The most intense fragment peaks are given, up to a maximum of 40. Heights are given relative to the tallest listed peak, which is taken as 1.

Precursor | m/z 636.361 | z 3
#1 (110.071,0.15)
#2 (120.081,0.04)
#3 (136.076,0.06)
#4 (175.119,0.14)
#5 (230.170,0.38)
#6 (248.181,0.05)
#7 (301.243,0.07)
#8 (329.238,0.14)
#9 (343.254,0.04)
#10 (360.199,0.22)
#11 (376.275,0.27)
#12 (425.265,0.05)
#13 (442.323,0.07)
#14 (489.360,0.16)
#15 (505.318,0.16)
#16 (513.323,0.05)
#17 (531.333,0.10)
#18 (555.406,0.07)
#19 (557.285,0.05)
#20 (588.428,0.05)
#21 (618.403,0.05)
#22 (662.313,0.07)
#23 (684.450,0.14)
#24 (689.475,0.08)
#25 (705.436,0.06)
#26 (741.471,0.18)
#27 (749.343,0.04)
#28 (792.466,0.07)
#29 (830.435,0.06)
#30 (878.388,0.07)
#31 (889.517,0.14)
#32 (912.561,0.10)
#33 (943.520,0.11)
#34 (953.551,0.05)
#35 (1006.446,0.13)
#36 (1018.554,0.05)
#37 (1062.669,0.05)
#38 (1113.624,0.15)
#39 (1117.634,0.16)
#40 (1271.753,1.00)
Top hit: (tmt)-SQGC(cam)SEQVLTVLK(tmt) (confident)
Elemental formula: C76[13C]8H145N19[15N]2O26S
Monoisotopic mass: 1906.0599 Da
Matched intensity: 25%
Bonds covered: 8 of 12
Protein match: DNA-dependent protein kinase catalytic subunit (PRKDC, P78527)
Protein positions: 3290-3302
Fragment assignments:
230.170	whole tag
376.275	y1
489.360	y2
1006.446	b7
689.475	y4
878.388	b6
662.313	b4
588.428	y3
749.343	b5

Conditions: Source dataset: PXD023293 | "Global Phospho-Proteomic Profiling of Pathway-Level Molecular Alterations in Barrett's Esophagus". The sample analysed here came from Homo sapiens. Recorded for this sample: material: esophageal biopsy; multiplexed: Barrett's esophagus, paired adjacent normal and non-Barrett's control biopsies. Digested with trypsin. Instrument of acquisition: Q Exactive HF-X. Where isotope peaks gave a fragment's charge, it was converted to its singly charged m/z.